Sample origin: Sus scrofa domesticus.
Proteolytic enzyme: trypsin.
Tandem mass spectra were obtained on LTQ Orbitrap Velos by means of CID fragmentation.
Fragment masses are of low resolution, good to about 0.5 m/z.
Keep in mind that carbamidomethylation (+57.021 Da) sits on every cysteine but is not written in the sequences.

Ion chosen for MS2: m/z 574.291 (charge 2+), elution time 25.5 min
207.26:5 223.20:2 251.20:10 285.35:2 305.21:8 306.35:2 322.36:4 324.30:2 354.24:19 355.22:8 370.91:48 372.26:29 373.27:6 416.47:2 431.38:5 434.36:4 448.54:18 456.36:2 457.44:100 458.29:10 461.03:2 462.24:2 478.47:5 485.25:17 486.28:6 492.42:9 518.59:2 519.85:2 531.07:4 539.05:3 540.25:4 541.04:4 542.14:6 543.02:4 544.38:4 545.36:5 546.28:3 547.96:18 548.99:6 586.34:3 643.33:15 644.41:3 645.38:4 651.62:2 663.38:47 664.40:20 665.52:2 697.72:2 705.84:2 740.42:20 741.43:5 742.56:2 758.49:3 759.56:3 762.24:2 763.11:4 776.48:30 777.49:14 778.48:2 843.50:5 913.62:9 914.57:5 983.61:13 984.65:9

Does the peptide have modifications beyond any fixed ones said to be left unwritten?
Nope.

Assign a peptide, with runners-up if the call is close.
SFHLTQESAK
Est. probability: 0.99

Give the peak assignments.
305.21 y3
434.36 y4
663.38 y6
776.48 y7
913.62 y8
457.44 y8++
372.26 b3
485.25 b4
586.34 b5
843.50 b7
544.38 y5-H2O
545.36 y5-NH3
645.38 y6-H2O
758.49 y7-H2O
354.24 b3-H2O
983.61 b9-H2O
373.27 b3 isotope
486.28 b4 isotope
664.40 y6 isotope
777.49 y7 isotope
914.57 y8 isotope
984.65 b9-H2O isotope

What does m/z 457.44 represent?
The signal at m/z 457.44 corresponds to y8++, namely the last 8 residues (HLTQESAK), charge 2+.